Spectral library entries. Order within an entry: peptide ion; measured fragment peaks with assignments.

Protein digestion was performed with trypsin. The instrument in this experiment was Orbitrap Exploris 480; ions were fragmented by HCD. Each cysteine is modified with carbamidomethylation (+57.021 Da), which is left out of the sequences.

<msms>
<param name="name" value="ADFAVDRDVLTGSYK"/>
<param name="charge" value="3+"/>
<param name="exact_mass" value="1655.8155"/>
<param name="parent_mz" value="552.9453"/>
<x>102.055 120.081 129.102 136.076 141.065 143.118 147.112 159.076 175.119 187.071 199.107 207.112 227.102 235.107 249.123 277.117 314.134 322.671 346.134 366.188 374.171 375.234 416.181 433.207 443.191 461.202 490.261 509.233 543.763 547.282 555.277 626.829 627.318 644.335 662.347 713.356 714.343 730.306 731.367 735.882 793.397 860.424 878.435 989.468 1007.477 1017.469</x>
<I>10 96 13 16 18 12 14 18 58 17 503 13 777 30 11 11 22 62 11 16 174 97 13 38 54 122 10 10 58 49 15 33 33 688 35 13 12 13 460 34 13 22 999 40 367 12</I>
<annotation>"" "Imm-F" "y1-H2O" "Imm-Y" "" "" "y1" "a2" "" "b2" "y3^2" "" "" "" "" "" "" "" "" "" "" "" "" "" "" "" "" "" "" "" "y5" "y11^2" "" "" "y12^2" "" "" "" "" "y13^2" "y14^2" "" "" "b9" "" ""</annotation>
</msms>
P(correct): 0.99

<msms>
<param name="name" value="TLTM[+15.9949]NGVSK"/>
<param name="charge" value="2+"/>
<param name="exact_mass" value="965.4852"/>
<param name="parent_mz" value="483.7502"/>
<x>101.071 102.055 110.071 112.087 129.066 129.102 130.086 133.043 143.118 147.113 169.134 171.113 175.119 181.110 187.144 189.087 197.128 213.086 215.139 217.082 226.119 227.101 228.134 231.099 234.145 239.151 243.133 253.093 256.177 299.219 354.201 371.203 413.213 448.223 452.244 456.294 463.228 468.240 474.244 474.742 475.258 488.245 491.277 504.279 567.306 592.275 622.330 647.336 651.311 655.349 688.358 707.400 713.416 717.353 720.333 734.353 744.358 751.370 752.358 798.359 828.451 829.429 866.409 981.539</x>
<I>65 40 375 20 24 121 32 25 74 88 29 32 79 57 346 26 21 18 146 46 28 19 23 21 36 21 49 225 17 18 40 999 26 23 25 535 21 24 17 43 53 31 32 22 17 21 40 21 32 61 74 53 182 37 40 20 28 48 207 21 38 34 24 20</I>
<annotation>"" "" "" "" "" "y1-H2O" "y1-NH3" "" "" "y1" "" "" "" "" "a2" "" "b2-H2O" "" "b2" "" "" "" "" "" "y2" "" "" "" "" "" "" "" "" "" "" "" "b4" "" "" "precursor-H2O^2" "" "" "" "y5" "" "" "" "" "y6" "" "y7-CH4SO" "" "" "" "" "y7-H2O" "" "" "y7" "" "" "" "" ""</annotation>
</msms>
P(correct): 0.99